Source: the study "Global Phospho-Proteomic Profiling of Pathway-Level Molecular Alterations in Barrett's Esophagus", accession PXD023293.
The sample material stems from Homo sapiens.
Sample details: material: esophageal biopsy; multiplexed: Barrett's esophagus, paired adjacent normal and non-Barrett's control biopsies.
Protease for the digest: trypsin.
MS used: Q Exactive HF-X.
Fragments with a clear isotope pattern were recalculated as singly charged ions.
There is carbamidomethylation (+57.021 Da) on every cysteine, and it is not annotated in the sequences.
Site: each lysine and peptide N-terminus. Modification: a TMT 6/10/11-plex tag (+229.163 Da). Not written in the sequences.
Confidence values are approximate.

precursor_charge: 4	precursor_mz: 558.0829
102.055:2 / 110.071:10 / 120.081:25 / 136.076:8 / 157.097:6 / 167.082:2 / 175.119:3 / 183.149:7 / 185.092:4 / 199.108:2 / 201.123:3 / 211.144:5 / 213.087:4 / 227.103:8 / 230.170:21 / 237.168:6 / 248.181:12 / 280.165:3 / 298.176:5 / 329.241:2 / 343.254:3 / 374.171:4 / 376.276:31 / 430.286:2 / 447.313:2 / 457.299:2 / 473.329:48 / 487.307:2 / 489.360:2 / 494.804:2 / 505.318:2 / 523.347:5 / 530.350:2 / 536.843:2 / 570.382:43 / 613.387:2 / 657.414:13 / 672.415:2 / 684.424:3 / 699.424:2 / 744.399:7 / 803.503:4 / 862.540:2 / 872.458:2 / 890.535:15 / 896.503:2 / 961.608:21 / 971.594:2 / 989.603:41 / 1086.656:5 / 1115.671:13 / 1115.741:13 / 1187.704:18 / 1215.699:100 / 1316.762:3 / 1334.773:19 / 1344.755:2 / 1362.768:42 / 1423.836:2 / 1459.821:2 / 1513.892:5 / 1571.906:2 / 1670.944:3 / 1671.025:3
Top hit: SKESVPEFPLSPPK
Confidence: 99%
Molecular formula: C95[13C]12H172N19[15N]3O28; Calculated monoisotopic mass: 2228.3025 Da; Mass error: -0.0 ppm; Cleavages seen: 11 of 13; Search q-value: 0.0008; Protein match: Stathmin (STMN1, P16949); Residues: 28-41; Taxon: Homo sapiens; Neutral mass: 2228.302 Da; Order not shown by the fragments: S1-E3
Peak identities:
  102.055 imm E
  120.081 imm F
  157.097 internal SP-CO
  167.082 internal SP-H2O
  183.149 internal PL-CO
  185.092 internal SP
  199.108 internal PE-CO
  201.123 internal LS
  211.144 internal PL
  227.103 internal PE
  230.170 whole tag
  237.168 y2++
  280.165 internal PLS-H2O
  298.176 internal PLS
  374.171 internal PEF
  376.276 y1
  473.329 y2
  487.307 internal KE
  570.382 y3
  657.414 y4
  803.503 b3
  862.540 a4
  890.535 b4
  961.608 a5
  971.594 b5-H2O
  989.603 b5
  1086.656 b6
  1187.704 a7
  1215.699 b7
  1334.773 a8
  1344.755 b8-H2O
  1362.768 b8
  1459.821 b9